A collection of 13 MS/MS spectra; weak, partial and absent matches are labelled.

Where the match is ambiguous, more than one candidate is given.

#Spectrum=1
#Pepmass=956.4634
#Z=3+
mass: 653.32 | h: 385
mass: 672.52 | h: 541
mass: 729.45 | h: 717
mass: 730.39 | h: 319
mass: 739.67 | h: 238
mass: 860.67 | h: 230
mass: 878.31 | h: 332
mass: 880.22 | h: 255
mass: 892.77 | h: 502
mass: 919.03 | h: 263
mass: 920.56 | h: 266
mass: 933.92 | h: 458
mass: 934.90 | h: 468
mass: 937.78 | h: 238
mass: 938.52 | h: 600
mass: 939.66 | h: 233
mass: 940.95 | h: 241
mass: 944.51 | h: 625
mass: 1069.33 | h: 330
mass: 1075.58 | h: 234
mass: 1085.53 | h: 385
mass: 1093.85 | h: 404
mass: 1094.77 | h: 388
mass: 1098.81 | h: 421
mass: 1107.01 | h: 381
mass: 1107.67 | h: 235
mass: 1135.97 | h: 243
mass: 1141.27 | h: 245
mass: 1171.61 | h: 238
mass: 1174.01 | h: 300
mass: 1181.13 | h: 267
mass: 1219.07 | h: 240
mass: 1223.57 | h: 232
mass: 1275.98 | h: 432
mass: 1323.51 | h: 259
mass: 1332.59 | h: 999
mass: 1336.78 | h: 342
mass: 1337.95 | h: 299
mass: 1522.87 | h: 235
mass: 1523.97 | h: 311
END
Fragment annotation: 672.52 is y7, 729.45 is y8 +G, 892.77 is y9 +Y, 1093.85 is y12 +GSG, 1107.01 is y21 2+, 653.32 is b5, 1223.57 is b10, 1336.78 is b11 +I, 1522.87 is b12 +W, 1069.33 is b18 2+, 1075.58 is y12-H2O, 1171.61 is y22-H2O 2+, 730.39 is y8 isotope, 1337.95 is b11 isotope
Peptide: YITQFPETNEIWSYGSGYGGNALLGK selected as M+2
P(correct): 0.90
Not ruled out: nothing close
Elemental formula: C132H189N31O41
Neutral mass: 2866.368 Da (M+2 peak)

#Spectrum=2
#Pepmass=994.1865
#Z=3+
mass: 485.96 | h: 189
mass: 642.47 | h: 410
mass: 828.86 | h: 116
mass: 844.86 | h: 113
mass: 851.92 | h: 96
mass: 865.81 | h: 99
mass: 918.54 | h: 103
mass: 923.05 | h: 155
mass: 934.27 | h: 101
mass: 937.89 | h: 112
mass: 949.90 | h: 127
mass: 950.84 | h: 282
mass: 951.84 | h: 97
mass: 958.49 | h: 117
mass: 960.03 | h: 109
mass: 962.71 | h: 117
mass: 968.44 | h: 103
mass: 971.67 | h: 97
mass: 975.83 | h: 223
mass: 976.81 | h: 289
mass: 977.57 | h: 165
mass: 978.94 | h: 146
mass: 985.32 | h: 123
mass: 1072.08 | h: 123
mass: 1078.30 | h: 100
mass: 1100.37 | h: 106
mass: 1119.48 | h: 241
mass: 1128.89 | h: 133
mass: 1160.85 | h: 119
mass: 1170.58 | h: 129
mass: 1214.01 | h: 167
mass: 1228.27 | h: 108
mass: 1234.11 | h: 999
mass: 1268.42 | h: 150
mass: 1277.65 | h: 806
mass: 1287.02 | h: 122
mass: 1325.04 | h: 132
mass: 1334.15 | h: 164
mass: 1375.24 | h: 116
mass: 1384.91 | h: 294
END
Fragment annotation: 642.47 is y6, 1119.48 is y10, 1072.08 is y19 2+, 1128.89 is y20 2+ +L, 1234.11 is y22 2+ +PL, 851.92 is y23 3+ +S, 1334.15 is y24 2+ +I, 1160.85 is b21-H2O 2+
Peptide: VLTISPLLDNWHGISDVC[+57.0215]M[+15.9949]AVPTIVGR selected as M+1
P(correct): 0.80
Not ruled out: VLTISPLLDN[+0.9840]WHGISDVC[+57.0215]M[+15.9949]AVPTIVGR [0.10]
Neutral mass: 2979.538 Da (M+1 peak)

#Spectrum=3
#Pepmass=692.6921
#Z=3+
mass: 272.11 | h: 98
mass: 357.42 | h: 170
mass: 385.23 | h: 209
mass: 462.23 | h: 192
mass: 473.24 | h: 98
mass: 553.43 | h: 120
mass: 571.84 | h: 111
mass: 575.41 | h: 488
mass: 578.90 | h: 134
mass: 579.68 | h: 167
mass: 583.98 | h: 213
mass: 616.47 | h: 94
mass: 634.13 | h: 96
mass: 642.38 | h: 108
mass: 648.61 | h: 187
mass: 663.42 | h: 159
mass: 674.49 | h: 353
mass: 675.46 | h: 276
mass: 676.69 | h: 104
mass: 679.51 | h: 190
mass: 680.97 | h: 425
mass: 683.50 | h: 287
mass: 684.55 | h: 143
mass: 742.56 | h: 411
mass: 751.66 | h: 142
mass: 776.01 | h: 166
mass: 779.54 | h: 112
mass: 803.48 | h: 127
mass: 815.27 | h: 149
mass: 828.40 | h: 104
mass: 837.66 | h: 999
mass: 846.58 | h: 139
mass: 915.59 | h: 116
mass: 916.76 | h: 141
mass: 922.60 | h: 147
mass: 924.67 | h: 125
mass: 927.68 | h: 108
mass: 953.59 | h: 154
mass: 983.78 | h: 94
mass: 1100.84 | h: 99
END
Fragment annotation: 462.23 is y4, 575.41 is y5 +L, 674.49 is y6 +V, 683.50 is y13 2+, 846.58 is y16 2+ +PDN, 272.11 is b3 +ITG, 385.23 is b4 +L, 953.59 is b9, 579.68 is b11 2+ +FG, 751.66 is b15 2+, 553.43 is y11-H2O 2+, 837.66 is y16-H2O 2+, 922.60 is y18-H2O 2+, 642.38 is b13-H2O 2+, 742.56 is b15-H2O 2+
Peptide: ITGLPDNQ[+0.9840]IFGSGTVLDTAR
P(correct): 0.50
Not ruled out: ITGLPDN[+0.9840]QIFGSGTVLDTAR [0.35]; something else [0.15]
Neutral mass: 2075.054 Da

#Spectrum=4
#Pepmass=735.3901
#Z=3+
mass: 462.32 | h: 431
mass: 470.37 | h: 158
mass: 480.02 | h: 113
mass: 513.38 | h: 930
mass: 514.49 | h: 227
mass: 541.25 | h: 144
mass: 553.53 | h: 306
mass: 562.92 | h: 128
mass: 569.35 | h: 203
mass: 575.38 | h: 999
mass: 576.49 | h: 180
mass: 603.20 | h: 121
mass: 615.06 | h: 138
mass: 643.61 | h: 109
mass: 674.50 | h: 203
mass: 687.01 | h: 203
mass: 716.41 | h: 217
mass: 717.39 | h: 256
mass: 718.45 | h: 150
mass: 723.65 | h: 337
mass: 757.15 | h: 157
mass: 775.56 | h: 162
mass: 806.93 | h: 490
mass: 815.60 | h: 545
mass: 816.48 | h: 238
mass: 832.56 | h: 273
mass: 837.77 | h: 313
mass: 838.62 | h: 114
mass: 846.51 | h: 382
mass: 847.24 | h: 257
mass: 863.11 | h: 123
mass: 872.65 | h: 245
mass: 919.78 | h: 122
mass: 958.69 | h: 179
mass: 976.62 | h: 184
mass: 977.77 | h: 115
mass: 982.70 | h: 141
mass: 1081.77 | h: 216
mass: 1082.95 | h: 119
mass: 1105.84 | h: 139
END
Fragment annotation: 462.32 is y4, 575.38 is y5 +L, 674.50 is y6 +V, 775.56 is y7 +T, 832.56 is y8 +G, 976.62 is y10 +GS, 846.51 is y16 2+, 513.38 is b5, 1081.77 is b10, 541.25 is b10 2+, 615.06 is b11 2+ +F, 643.61 is b12 2+ +G, 687.01 is b13 2+ +S, 815.60 is b16 2+ +GTV, 480.02 is y10-H2O 2+, 553.53 is y11-H2O 2+, 757.15 is b15-H2O 2+, 863.11 is b17-H2O 2+, 514.49 is b5 isotope, 576.49 is y5 isotope, 977.77 is y10 isotope, 1082.95 is b10 isotope
Peptide: KITGLPDN[+0.9840]QIFGSGTVLDTAR
P(correct): 0.45
Not ruled out: KITGLPDNQ[+0.9840]IFGSGTVLDTAR [0.40]; something else [0.15]
Neutral mass: 2203.148 Da

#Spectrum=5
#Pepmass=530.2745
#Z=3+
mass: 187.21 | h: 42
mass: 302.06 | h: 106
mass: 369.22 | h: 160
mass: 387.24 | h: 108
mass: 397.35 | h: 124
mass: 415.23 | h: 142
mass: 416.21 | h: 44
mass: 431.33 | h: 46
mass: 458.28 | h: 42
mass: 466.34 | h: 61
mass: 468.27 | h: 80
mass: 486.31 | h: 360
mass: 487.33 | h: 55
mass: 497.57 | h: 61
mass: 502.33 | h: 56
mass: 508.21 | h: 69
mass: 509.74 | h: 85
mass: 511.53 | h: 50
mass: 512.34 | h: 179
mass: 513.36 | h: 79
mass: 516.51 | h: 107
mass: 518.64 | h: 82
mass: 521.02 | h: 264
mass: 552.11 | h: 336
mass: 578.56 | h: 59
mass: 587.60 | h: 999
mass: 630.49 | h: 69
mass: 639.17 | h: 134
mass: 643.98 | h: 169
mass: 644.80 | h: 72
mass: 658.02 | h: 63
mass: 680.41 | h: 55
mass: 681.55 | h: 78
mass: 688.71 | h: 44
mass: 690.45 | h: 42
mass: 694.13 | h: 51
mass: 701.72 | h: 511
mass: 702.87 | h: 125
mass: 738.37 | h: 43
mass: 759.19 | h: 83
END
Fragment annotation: 516.51 is y9 2+, 552.11 is y10 2+ +A, 587.60 is y11 2+ +A, 643.98 is y12 2+ +I, 701.72 is y13 2+ +D, 759.19 is y14 2+ +D, 187.21 is b2 +AD, 302.06 is b3 +D, 415.23 is b4 +I, 486.31 is b5 +A, 387.24 is a4, 468.27 is b5-H2O or y13 3+, 487.33 is b5 isotope
Peptide: ADDIAATVVHTIM[+15.9949]SK selected as M+1
P(correct): 0.98
Not ruled out: nothing close
Elemental formula: C67H114N18O24S
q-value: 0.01
Neutral mass: 1587.802 Da (M+1 peak)

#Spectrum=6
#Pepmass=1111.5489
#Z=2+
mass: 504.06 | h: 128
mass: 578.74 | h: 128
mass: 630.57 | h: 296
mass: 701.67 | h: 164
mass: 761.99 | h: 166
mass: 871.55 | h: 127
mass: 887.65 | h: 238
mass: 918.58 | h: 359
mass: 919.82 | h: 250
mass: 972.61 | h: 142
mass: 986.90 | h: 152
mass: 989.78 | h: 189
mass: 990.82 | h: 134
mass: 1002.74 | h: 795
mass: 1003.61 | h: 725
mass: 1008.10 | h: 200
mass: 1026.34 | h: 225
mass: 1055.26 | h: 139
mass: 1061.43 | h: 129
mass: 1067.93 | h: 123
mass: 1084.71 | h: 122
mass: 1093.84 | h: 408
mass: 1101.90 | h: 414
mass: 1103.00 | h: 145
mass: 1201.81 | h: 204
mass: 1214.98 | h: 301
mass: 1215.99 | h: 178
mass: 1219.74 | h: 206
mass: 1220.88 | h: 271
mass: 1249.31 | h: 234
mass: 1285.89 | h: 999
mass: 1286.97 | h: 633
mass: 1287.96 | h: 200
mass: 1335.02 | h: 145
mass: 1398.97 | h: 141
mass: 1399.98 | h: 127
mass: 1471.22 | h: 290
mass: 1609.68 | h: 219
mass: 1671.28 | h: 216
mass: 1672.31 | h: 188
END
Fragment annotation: 1286.97 is y14, 1471.22 is y16 +AI, 1219.74 is b14, 1335.02 is b15 +D, 918.58 is b11-H2O, 989.78 is b12-H2O, 1201.81 is b14-H2O, 986.90 is y23-H2O 2+ or y11-NH3, 990.82 is b12-H2O isotope, 1287.96 is y14 isotope
Peptide: MTGGGFGGSAIALVDAGSADAVARA
P(correct): 0.90
Not ruled out: nothing close
Elemental formula: C93H152N28O33S
Neutral mass: 2221.083 Da
Peptide ends: one end was not made by the enzyme

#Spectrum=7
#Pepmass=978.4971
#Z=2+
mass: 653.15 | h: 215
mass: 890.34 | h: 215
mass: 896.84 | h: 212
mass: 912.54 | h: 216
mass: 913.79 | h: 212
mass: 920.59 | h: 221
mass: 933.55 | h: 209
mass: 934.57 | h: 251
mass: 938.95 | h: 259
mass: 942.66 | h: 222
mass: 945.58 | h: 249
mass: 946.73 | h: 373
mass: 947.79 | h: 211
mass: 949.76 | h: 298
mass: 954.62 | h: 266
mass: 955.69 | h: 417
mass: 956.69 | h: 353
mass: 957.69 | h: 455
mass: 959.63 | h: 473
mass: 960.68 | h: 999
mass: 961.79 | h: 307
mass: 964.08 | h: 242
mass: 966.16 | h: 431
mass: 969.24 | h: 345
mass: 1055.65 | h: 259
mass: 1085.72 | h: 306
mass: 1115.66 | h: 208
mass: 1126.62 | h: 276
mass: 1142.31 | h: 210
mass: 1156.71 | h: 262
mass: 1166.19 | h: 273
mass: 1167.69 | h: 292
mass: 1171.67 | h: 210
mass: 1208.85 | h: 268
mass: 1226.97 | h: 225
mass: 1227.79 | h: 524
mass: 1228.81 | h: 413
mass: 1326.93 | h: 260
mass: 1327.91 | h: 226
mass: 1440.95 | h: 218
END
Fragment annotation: 954.62 is y8, 1085.72 is y9 +M, 1156.71 is y10 +A, 1227.79 is y11 +A, 1326.93 is y12 +V, 913.79 is y17 2+, 969.24 is precursor-H2O 2+, 1228.81 is y11 isotope, 1327.91 is y12 isotope
Peptide: EAESVLVAAMDVSHVLER selected as M+1
P(correct): 0.65
Not ruled out: something else [0.35]
Neutral mass: 1954.980 Da (M+1 peak)

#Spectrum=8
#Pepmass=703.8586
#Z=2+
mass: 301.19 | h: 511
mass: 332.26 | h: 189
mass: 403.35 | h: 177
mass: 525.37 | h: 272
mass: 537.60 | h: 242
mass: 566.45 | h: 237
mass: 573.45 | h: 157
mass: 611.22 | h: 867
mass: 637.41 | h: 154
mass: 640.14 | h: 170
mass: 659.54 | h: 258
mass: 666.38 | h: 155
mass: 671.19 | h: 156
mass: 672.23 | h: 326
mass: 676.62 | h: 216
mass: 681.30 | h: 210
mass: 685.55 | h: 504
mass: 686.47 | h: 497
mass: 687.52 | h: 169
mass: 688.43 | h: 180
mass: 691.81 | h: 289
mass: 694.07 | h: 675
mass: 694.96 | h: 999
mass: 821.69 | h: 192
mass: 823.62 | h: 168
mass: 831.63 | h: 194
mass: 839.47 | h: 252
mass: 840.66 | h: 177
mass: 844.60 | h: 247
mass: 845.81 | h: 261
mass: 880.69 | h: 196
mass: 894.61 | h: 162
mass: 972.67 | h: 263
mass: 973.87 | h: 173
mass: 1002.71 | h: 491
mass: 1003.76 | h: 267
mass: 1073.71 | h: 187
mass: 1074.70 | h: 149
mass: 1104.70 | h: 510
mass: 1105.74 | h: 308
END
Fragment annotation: 301.19 is y3 +PGK, 525.37 is y5 +SH, 839.47 is y7 +QW, 1002.71 is y8 +Y, 1073.71 is y9 +A, 537.60 is y9 2+, 611.22 is y10 2+ +F, 332.26 is b3 +ALF, 403.35 is b4 +A, 566.45 is b5 +Y, 880.69 is b7 +QW, 1104.70 is b9 +SH, 694.07 is precursor-H2O 2+, 1003.76 is y8 isotope, 1074.70 is y9 isotope, 1105.74 is b9 isotope
Peptide: ALFAYQWSHPGK selected as M+2
P(correct): 0.99
Not ruled out: nothing close
Elemental formula: C68H93N17O16
Neutral mass: 1405.703 Da (M+2 peak)

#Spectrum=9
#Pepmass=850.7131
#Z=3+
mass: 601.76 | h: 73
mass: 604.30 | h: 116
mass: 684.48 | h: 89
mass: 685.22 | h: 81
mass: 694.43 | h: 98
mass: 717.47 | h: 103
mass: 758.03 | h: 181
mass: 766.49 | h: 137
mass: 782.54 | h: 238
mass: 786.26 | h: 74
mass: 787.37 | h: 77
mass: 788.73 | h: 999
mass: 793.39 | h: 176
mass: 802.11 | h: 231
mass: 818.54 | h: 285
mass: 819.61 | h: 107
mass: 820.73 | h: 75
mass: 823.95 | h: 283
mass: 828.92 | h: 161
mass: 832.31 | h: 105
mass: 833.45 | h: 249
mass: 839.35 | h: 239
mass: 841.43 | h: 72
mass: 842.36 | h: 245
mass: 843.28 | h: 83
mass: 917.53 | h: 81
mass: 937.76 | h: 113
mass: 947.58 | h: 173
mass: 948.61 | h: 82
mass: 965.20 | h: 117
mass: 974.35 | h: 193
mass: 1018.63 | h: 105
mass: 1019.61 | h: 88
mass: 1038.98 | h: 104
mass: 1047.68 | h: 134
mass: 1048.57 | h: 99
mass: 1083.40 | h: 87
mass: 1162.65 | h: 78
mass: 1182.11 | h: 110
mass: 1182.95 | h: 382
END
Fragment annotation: 947.58 is y8, 1018.63 is y9 +A, 1162.65 is y11 +GS, 974.35 is y17 2+, 1047.68 is y18 2+ +F, 1083.40 is y19 2+ +A, 1182.11 is y21 2+ +PT, 788.73 is y21 3+, 694.43 is b12 2+, 766.49 is b14 2+ +GS, 802.11 is b15 2+ +A, 818.54 is y7 or b8, 948.61 is y8 isotope
Peptide: GEPTAFQSHMWDGSAESLEDNIK selected as M+1
P(correct): 0.90
Not ruled out: nothing close
Elemental formula: C109H161N29O40S
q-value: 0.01
Neutral mass: 2549.117 Da (M+1 peak)

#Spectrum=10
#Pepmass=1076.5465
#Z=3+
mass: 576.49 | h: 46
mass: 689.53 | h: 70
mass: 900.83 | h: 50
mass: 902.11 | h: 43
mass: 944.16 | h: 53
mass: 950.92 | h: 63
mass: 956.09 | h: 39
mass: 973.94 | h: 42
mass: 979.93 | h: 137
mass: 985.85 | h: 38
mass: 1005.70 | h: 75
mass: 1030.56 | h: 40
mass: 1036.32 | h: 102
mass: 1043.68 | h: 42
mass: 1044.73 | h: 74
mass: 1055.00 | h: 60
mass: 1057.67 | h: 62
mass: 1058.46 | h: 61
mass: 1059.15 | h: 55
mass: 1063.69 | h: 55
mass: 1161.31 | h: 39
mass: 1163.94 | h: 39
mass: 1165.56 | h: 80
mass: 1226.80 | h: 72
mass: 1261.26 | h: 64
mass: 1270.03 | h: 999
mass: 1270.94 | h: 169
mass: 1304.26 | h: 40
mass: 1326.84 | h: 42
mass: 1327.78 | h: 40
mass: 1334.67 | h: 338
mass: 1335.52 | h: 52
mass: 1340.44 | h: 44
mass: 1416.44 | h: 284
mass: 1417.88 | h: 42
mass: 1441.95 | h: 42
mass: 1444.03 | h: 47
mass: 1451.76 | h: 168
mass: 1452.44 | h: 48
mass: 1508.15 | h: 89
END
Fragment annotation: 1441.95 is y13, 900.83 is y17 2+, 1036.32 is y20 2+ +IGT, 1508.15 is y28 2+, 689.53 is b6, 1326.84 is b12, 979.93 is y19 2+ or b19 2+, 1270.03 is y24 2+ or b11, 1327.78 is b12 isotope
Peptide: IVIAYEPIWAIGTGETATAADAQEVC[+57.0215]HAIR selected as M+1
P(correct): 0.60
Not ruled out: IVIAYEPIWAIGTGETATAADAQ[+0.9840]EVC[+57.0215]HAIR [0.25]; something else [0.15]
Neutral mass: 3226.618 Da (M+1 peak)

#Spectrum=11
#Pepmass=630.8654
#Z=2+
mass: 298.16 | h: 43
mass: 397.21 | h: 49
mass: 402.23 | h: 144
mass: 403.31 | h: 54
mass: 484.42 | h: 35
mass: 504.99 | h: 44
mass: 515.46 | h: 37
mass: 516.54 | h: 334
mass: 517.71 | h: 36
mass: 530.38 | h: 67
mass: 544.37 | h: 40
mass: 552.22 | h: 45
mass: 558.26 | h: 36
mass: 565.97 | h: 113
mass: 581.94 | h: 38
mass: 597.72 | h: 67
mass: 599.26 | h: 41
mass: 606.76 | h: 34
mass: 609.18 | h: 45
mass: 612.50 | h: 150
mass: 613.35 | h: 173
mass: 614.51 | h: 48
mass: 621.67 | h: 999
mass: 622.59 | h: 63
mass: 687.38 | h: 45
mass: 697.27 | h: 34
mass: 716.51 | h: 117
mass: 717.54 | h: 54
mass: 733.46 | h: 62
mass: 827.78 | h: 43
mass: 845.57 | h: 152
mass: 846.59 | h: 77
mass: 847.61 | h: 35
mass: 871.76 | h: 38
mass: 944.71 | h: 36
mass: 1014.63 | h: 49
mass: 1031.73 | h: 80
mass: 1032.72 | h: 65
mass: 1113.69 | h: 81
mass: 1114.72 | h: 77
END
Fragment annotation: 716.51 is y7, 845.57 is y8 +E, 944.71 is y9 +V, 1031.73 is y10 +S, 565.97 is y11 2+ +V, 544.37 is b5, 1113.69 is b11, 612.50 is y6-NH3, 298.16 is b3-H2O, 397.21 is b4-H2O, 613.35 is b6-H2O, 516.54 is y5 or y10 2+, 621.67 is precursor-H2O 2+, 614.51 is b6-H2O isotope, 717.54 is y7 isotope, 846.59 is y8 isotope, 1032.72 is y10 isotope
Peptide: EVSVESIKAAVK selected as M+1
P(correct): 0.99
Not ruled out: nothing close
Elemental formula: C55H98N14O19
Neutral mass: 1259.716 Da (M+1 peak)

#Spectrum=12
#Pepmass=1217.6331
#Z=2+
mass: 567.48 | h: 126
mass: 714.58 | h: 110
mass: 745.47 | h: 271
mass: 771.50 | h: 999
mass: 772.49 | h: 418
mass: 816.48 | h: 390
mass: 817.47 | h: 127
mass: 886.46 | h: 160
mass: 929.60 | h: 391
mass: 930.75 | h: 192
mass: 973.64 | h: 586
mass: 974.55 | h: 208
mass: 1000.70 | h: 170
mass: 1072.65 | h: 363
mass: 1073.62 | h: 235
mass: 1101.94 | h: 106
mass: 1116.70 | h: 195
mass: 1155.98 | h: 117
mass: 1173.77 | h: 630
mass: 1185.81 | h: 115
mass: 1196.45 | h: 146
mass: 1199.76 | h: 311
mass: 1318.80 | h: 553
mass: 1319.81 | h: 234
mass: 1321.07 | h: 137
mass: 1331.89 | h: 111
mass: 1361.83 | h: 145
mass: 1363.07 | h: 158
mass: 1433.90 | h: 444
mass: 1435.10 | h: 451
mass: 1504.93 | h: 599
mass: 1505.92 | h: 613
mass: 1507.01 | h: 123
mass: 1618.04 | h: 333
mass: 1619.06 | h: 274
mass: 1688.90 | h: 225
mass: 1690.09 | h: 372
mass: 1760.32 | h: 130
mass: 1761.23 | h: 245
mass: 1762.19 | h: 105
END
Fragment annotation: 567.48 is y5, 714.58 is y6 +F, 771.50 is y7 +G, 886.46 is y8 +D, 973.64 is y9 +S, 1072.65 is y10 +V, 1318.80 is y12 +VF, 1433.90 is y13 +D, 1504.93 is y14 +A, 1618.04 is y15 +L, 1688.90 is y16 +A, 745.47 is b8, 816.48 is b9 +A, 929.60 is b10 +L, 1000.70 is b11 +A, 1361.83 is b14 +DVF, 772.49 is y7 isotope, 817.47 is b9 isotope, 930.75 is b10 isotope, 974.55 is y9 isotope, 1073.62 is y10 isotope, 1319.81 is y12 isotope, 1505.92 is y14 isotope, 1619.06 is y15 isotope
Peptide: AAFAAELAALADVFVSDGFGVVHR selected as M+1
P(correct): 0.99
Not ruled out: nothing close
Elemental formula: C112H169N29O32
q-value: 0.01
Neutral mass: 2433.252 Da (M+1 peak)

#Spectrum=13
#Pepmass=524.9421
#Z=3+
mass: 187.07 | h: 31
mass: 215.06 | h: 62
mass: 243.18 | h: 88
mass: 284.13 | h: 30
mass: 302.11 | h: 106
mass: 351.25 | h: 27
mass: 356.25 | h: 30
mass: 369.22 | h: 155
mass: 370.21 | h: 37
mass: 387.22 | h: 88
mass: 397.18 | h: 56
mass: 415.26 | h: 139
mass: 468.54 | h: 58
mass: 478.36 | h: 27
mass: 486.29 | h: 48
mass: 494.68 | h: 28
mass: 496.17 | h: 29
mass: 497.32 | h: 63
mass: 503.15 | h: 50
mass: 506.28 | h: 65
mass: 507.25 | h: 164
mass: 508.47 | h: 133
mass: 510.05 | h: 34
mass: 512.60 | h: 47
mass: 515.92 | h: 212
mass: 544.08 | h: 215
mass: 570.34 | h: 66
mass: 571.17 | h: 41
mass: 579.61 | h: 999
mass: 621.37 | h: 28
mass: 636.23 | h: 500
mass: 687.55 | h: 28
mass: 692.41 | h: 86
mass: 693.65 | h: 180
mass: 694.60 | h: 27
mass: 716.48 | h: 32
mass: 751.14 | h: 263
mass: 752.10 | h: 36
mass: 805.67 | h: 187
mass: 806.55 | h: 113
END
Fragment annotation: 478.36 is y4, 716.48 is y6 +HT, 544.08 is y10 2+, 636.23 is y12 2+ +IA, 693.65 is y13 2+ +D, 751.14 is y14 2+ +D, 187.07 is b2 +AD, 302.11 is b3 +D, 415.26 is b4 +I, 486.29 is b5 +A, 497.32 is b10 2+, 284.13 is b3-H2O, 397.18 is b4-H2O, 387.22 is a4, 579.61 is y11 2+ or y5
Peptide: ADDIAATVVHTIMSK selected as M+1
P(correct): 0.99
Not ruled out: nothing close
Elemental formula: C67H114N18O23S
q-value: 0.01
Neutral mass: 1571.804 Da (M+1 peak)

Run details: Enzymatic digestion was performed using trypsin. Low-resolution MS/MS; allow 0.5 m/z on fragment masses.